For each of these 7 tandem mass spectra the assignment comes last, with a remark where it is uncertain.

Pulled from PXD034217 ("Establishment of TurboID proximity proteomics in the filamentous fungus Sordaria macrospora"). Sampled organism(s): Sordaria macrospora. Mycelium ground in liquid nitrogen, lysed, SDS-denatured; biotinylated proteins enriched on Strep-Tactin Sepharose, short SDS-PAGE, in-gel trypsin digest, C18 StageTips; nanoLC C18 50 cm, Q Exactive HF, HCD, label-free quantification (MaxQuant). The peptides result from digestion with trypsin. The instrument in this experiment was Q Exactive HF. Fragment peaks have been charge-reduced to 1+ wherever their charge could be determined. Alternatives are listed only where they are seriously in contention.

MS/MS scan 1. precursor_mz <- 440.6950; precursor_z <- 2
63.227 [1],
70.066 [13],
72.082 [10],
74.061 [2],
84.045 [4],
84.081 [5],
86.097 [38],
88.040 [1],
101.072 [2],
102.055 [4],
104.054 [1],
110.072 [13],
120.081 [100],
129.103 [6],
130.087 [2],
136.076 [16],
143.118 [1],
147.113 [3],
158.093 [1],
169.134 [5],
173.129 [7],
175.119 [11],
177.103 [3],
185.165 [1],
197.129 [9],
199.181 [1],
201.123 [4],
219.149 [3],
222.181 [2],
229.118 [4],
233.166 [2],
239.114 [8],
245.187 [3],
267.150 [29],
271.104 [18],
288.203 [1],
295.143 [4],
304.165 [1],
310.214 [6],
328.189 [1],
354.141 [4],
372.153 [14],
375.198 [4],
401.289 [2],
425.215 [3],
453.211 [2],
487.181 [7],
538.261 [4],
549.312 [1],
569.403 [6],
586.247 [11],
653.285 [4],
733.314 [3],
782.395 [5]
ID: FFVDTHD
Match probability: 0.98
Also possible: none in contention
Fragment assignments:
- 72.082: V immonium
- 74.061: T immonium
- 88.040: D immonium
- 110.072: H immonium
- 120.081: F immonium
- 239.114: TH internal
- 267.150: a2
- 271.104: y2
- 295.143: b2
- 354.141: y3-H2O
- 372.153: y3
- 453.211: VDTH internal
- 487.181: y4
- 586.247: y5
- 733.314: y6

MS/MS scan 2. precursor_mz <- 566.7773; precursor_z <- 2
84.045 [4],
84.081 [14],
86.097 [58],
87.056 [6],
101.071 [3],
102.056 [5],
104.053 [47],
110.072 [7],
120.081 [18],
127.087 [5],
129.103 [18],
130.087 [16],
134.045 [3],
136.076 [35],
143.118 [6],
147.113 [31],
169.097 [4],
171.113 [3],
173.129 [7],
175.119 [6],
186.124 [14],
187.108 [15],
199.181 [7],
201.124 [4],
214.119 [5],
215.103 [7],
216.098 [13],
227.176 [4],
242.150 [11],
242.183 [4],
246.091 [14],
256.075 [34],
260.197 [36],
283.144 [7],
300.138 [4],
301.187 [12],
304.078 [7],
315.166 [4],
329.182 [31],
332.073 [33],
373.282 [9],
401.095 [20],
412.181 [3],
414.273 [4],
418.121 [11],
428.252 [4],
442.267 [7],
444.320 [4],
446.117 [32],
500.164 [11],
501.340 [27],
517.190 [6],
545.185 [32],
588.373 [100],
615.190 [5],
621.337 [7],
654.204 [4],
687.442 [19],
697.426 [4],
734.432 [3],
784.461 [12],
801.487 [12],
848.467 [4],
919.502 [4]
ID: C(pyrocam)GMNVSGAIIK
Match probability: 0.70
Also possible: none in contention
Fragment assignments:
- 84.081: K-NH3 immonium
- 86.097: L/I immonium
- 87.056: N immonium
- 104.053: M immonium
- 129.103: y1-H2O
- 130.087: y1-NH3
- 147.113: y1
- 169.097: VS-H2O internal
- 186.124: NV-CO internal
- 187.108: VS internal
- 199.181: II-CO internal
- 214.119: NV internal
- 216.098: SGA internal
- 227.176: II internal
- 242.150: GAI internal
- 246.091: MN internal
- 260.197: y2
- 304.078: a3
- 315.166: VSGA internal
- 329.182: SGAI internal
- 332.073: b3
- 373.282: y3
- 418.121: a4
- 444.320: y4
- 446.117: b4
- 501.340: y5
- 517.190: a5
- 545.185: b5
- 588.373: y6
- 615.190: b6-NH3
- 687.442: y7
- 784.461: y8-NH3
- 801.487: y8

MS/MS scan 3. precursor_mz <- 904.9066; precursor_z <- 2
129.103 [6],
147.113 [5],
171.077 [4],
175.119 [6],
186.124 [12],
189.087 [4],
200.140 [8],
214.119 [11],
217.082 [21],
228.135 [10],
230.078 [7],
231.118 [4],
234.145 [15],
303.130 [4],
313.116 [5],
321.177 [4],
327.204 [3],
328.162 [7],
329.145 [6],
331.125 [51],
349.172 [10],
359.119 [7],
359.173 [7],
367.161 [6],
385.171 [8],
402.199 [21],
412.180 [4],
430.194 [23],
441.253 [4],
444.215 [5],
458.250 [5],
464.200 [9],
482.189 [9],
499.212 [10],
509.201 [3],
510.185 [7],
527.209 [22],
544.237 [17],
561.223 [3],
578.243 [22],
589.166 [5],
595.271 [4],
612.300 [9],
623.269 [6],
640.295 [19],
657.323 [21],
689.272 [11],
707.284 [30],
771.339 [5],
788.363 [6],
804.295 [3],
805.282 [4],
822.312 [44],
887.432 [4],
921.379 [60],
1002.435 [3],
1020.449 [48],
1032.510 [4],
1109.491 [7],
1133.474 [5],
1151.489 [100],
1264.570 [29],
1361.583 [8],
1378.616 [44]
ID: TDNVNIMVVDENDDSK isolated at M+1
Match probability: 0.99
Also possible: none in contention
Fragment assignments:
- 129.103: y1-H2O
- 147.113: y1
- 186.124: NV-CO internal
- 189.087: a2
- 200.140: NI-CO internal
- 214.119: NV internal
- 217.082: b2
- 228.135: NI internal
- 230.078: DN internal
- 231.118: MV internal
- 234.145: y2
- 303.130: a3
- 313.116: b3-H2O
- 327.204: VNI internal
- 328.162: NVN internal
- 329.145: DNV internal
- 331.125: b3
- 349.172: y3
- 359.119: DEN internal
- 359.173: NIM internal
- 402.199: a4
- 412.180: b4-H2O
- 430.194: b4
- 464.200: y4
- 527.209: b5-NH3
- 544.237: b5
- 578.243: y5
- 640.295: b6-NH3
- 657.323: b6
- 689.272: y6-H2O
- 707.284: y6
- 771.339: b7-NH3
- 788.363: b7
- 804.295: y7-H2O
- 805.282: y7-NH3
- 822.312: y7
- 887.432: b8
- 921.379: y8
- 1002.435: y9-H2O
- 1020.449: y9
- 1133.474: y10-H2O
- 1151.489: y10
- 1264.570: y11
- 1361.583: y12-NH3
- 1378.616: y12

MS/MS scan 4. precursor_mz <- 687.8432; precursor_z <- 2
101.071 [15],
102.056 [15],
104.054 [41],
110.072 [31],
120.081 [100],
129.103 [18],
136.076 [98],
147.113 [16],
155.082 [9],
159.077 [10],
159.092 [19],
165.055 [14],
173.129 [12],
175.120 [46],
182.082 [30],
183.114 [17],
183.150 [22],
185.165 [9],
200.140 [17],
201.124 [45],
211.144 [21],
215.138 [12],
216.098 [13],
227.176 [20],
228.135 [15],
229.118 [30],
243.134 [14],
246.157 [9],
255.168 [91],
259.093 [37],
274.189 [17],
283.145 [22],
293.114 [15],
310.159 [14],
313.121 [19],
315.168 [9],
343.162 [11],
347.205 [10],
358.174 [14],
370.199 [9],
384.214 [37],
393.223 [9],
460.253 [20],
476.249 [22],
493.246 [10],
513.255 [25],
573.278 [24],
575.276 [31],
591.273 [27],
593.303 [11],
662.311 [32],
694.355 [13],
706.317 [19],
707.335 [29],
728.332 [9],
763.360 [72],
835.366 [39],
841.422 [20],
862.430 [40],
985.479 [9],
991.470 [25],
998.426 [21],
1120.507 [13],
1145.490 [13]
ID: (fo)-LIEEVTADETAR
Match probability: 0.85
Also possible: none in contention
Fragment assignments:
- 102.056: E immonium
- 175.120: y1
- 227.176: a2
- 246.157: y2
- 255.168: b2
- 347.205: y3
- 384.214: b3
- 476.249: y4
- 513.255: b4
- 591.273: y5
- 662.311: y6
- 763.360: y7
- 862.430: y8
- 991.470: y9
- 1120.507: y10

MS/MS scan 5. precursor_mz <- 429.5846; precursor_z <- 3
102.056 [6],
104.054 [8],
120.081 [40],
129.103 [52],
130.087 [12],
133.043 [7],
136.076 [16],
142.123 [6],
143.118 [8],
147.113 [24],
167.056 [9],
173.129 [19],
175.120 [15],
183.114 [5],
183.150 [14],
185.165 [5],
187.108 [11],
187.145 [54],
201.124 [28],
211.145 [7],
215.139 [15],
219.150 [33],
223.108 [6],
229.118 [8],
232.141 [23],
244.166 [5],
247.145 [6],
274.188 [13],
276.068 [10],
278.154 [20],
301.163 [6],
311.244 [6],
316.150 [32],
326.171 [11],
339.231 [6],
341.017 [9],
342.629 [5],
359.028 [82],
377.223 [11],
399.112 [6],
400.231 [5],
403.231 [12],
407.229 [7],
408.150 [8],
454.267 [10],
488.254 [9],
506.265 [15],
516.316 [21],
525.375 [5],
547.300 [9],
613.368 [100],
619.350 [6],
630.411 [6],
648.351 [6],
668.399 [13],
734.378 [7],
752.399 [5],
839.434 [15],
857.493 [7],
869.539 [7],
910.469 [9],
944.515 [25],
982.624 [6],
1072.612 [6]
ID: TLKPLDIEVMK
Match probability: 0.99
Also possible: none in contention
Fragment assignments:
- 102.056: E immonium
- 104.054: M immonium
- 129.103: y1-H2O
- 130.087: y1-NH3
- 147.113: y1
- 187.145: a2
- 215.139: b2
- 278.154: y2
- 326.171: PLD internal
- 377.223: y3
- 454.267: KPLD internal
- 488.254: y4-H2O
- 506.265: y4
- 619.350: y5
- 668.399: b6
- 734.378: y6
- 944.515: y8
- 1072.612: y9

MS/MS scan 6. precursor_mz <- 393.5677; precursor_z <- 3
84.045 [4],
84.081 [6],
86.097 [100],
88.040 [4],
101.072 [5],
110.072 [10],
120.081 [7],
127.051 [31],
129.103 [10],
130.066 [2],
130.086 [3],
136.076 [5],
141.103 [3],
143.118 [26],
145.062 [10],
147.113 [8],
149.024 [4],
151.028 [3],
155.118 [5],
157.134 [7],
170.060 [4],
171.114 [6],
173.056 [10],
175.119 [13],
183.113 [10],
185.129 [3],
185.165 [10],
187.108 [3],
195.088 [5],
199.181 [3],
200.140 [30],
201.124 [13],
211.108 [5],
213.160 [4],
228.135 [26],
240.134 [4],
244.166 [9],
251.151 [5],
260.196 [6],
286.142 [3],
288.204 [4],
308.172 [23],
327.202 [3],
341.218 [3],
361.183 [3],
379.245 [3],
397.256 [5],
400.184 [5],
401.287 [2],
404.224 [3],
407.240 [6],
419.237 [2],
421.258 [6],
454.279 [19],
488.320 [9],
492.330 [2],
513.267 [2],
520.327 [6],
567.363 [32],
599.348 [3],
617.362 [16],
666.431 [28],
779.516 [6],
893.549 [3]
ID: GDINIVLGHLK
Match probability: 0.99
Also possible: none in contention
Fragment assignments:
- 84.081: K-NH3 immonium
- 86.097: L/I immonium
- 88.040: D immonium
- 110.072: H immonium
- 129.103: y1-H2O
- 130.086: y1-NH3
- 143.118: LG-CO internal
- 145.062: a2
- 147.113: y1
- 171.114: LG internal
- 173.056: b2
- 185.165: IV-CO internal
- 195.088: GH internal
- 200.140: IN-CO internal
- 213.160: IV internal
- 228.135: IN internal
- 251.151: HL internal
- 260.196: y2
- 286.142: b3
- 308.172: LGH internal
- 327.202: NIV internal
- 341.218: INI internal
- 379.245: y3-H2O
- 397.256: y3
- 400.184: b4
- 407.240: VLGH internal
- 421.258: LGHL internal
- 454.279: y4
- 513.267: b5
- 567.363: y5
- 666.431: y6
- 779.516: y7

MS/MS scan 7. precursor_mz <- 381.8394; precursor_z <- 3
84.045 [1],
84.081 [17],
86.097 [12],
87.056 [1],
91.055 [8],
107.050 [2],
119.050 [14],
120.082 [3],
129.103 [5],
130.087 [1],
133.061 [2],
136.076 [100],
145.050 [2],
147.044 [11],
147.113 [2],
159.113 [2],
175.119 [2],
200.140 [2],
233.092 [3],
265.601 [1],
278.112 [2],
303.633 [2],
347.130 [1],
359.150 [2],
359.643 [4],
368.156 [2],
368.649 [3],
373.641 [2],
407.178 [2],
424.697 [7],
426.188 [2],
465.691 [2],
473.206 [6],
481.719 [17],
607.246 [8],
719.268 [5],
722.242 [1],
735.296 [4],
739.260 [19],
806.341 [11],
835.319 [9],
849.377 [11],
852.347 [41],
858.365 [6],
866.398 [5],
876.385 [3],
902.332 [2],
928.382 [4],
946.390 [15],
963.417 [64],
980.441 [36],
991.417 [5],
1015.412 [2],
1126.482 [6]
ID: no peptide assigned